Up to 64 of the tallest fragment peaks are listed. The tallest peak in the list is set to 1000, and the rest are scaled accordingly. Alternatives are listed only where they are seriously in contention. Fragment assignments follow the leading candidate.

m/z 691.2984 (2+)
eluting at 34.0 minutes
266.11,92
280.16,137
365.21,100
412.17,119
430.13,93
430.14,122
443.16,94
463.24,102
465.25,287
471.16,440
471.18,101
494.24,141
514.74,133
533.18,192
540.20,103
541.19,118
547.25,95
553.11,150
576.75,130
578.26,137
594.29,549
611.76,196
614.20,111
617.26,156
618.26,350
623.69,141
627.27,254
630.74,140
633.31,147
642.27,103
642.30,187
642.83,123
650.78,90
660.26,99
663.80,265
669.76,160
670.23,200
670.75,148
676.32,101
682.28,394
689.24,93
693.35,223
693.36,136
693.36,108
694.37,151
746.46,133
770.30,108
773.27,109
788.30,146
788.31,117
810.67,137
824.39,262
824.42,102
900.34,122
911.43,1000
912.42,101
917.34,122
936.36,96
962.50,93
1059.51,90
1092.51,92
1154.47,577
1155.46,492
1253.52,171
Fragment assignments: y4 (465.25) | y5 (594.29) | y6 (693.36) | y7 (824.39) | y8 (911.43) | y9 (1154.47) | y10 (1253.52) | y10^2 (627.27) | b4 (471.16) | b6 (689.24) | b7 (788.31) | b8 (917.34) | y6-NH3 (676.32) | y10-H2O^2 (618.26) | b7-H2O (770.30) | precursor-H3PO4^2 (642.30) | precursor-H2O^2 (682.28) | internal VY[Phospho]S (430.14)
Plausible peptides:
  GAVY[Phospho]SMVEFNGK 99%
Modifications: phosphorylation on Y4
Precursor error: +2.7 ppm
Bond coverage: 7 of 11
Precursor neutral mass: 1380.582 Da
Order not fixed by the main ion series: G1-A2, F9-K12

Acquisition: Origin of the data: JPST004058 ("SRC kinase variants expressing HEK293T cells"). Sampled organism(s): Homo sapiens. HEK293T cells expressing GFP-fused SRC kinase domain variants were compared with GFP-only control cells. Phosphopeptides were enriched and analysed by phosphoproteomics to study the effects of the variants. Sample details: strain: HEK293T; material: cell lysate; extract: TiO2 phosphopeptide enrichment. Proteolysis was carried out with trypsin.